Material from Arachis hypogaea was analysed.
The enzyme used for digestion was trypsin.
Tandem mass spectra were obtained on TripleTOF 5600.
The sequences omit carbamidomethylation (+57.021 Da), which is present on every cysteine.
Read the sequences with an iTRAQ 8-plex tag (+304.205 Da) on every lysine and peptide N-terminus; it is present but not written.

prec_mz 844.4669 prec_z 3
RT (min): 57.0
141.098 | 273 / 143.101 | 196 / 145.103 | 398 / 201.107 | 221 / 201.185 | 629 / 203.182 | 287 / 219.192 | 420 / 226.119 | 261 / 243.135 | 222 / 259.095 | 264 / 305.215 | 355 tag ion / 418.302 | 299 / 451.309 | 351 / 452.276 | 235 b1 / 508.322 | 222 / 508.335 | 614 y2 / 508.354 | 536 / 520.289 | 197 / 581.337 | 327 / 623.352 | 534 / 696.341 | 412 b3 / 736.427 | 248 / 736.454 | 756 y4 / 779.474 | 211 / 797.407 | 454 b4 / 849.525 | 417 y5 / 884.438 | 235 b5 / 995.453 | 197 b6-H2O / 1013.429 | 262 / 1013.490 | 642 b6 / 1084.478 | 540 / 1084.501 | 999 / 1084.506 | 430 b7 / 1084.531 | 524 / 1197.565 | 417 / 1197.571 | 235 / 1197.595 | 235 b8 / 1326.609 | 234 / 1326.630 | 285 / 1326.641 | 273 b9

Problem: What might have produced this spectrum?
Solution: FEN[Deamidated]TSEALEAATLLIDGK (0.98)

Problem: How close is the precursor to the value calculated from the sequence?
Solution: Compared with the calculated m/z (844.4615), the error amounts to +6.4 ppm.

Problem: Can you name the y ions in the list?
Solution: y2, y4 and y5.

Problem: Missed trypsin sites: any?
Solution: It has none.

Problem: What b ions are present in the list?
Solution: b1, b3, b4, b5, b6, b7, b8 and b9.